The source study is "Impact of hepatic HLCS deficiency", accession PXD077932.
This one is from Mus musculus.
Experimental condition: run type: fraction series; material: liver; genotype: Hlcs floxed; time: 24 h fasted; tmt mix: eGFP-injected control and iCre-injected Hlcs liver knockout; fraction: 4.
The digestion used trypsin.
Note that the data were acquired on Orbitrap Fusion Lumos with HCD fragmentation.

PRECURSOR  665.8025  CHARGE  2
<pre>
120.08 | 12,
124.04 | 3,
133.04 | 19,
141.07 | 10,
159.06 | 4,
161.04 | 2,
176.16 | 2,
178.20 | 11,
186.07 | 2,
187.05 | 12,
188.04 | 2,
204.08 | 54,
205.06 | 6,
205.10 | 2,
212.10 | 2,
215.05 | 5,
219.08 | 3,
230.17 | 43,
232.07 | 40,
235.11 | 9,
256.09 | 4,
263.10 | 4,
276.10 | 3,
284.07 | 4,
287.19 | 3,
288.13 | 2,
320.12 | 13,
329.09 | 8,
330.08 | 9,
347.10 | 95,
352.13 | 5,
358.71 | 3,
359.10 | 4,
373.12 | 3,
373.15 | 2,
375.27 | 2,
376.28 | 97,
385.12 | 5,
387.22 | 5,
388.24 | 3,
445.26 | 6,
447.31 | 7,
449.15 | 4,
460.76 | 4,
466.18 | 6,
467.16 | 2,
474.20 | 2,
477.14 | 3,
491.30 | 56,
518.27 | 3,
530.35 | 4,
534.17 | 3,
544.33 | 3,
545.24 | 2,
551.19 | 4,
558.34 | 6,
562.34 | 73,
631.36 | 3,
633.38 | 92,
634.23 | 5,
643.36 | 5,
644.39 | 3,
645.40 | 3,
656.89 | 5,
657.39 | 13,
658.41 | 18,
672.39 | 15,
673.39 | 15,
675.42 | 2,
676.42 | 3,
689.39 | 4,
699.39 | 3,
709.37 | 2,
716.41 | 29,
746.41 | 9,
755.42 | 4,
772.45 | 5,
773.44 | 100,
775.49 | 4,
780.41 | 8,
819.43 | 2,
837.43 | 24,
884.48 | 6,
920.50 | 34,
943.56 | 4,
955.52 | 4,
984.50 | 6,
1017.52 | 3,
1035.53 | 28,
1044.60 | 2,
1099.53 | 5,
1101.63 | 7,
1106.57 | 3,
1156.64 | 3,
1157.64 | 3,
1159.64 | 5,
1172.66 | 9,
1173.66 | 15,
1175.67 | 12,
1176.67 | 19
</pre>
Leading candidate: C(+57.02)ADFGM(+15.99)AADK(+229.16)
Conf.: 0.99
Mods: carbamidomethylation on C1, oxidation on M6 and a TMT 6/10/11-plex tag on K10
Calculated monoisotopic mass: 1329.5896 Da
Mass error: +0.6 ppm
Explained intensity: 71%
Bonds covered: 8 of 9
Source protein: Propionyl-CoA carboxylase beta chain, mitochondrial (Pccb, Q99MN9)
Residues: 92-101
Organism: Mus musculus
Residues the ladder does not order: C1-A2
Peak annotations: 773.44 -> y_6-64, 376.28 -> y_1, 347.10 -> b_3, 633.38 -> y_4, 562.34 -> y_3, 491.30 -> y_2, 204.08 -> a_2, 230.17 -> tag ion, 232.07 -> b_2, 920.50 -> y_7-64, 716.41 -> y_5-64, 1035.53 -> y_8-64, 837.43 -> y_6, 133.04 -> a_1, 320.12 -> internal-DFG, 120.08 -> imm. F, 235.11 -> internal-DF-28, 780.41 -> y_5, 329.09 -> b_3-18, 984.50 -> y_7, 205.06 -> internal-GM(+15.99), 634.23 -> b_6-64, 1099.53 -> y_8, 352.13 -> internal-FGM(+15.99), 551.19 -> b_5, 263.10 -> internal-DF, 276.10 -> internal-GM(+15.99)A, 1106.57 -> y_9-64, 219.08 -> internal-M(+15.99)A, 544.33 -> y_3-18, 205.10 -> internal-FG, 467.16 -> internal-DFGM(+15.99), 819.43 -> y_6-18